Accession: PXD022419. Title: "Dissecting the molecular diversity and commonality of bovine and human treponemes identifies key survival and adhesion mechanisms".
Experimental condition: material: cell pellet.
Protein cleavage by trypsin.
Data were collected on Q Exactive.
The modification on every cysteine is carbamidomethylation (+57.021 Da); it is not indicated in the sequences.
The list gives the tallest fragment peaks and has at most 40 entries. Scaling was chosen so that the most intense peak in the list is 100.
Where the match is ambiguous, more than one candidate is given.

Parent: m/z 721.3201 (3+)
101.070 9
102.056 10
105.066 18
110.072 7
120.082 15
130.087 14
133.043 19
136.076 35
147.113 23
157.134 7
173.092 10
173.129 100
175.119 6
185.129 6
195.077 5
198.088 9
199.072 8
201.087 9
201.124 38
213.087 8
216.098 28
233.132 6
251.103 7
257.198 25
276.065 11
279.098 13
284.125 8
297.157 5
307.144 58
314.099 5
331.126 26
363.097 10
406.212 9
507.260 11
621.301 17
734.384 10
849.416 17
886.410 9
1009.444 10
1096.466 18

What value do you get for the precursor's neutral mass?
Using (m/z − 1.00728) × 3, the mass is 2160.938 Da.

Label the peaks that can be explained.
147.11 = y1+ | 307.14 = y2+ | 406.21 = y3+ | 507.26 = y4+ | 621.30 = y5+ | 734.38 = y6+ | 849.42 = y7+ | 1009.44 = y8+ | 1096.47 = y9+ | 201.12 = b2+ | 130.09 = y1-NH3+ | 173.13 = a2+ | 173.09 = int. TA | 198.09 = int. SQ-H2O | 201.09 = int. AE | 216.10 = int. SQ | 251.10 = int. DY-CO | 276.07 = int. CD | 279.10 = int. DY | 331.13 = int. SQD | 363.10 = int. SCD | 101.07 = immonium Q | 102.06 = immonium E | 133.04 = immonium C(cam) | 136.08 = immonium Y

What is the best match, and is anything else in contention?
SLSQDYAETASCDLNTVCK (very strong)

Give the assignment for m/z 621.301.
Peak m/z 621.301 -> y5+: the last 5 residues (NTVCK), charge 1+.

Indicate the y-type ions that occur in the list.
y1, y2, y3, y4, y5, y6, y7, y8 and y9.

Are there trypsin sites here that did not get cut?
No, none.

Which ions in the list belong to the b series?
b2.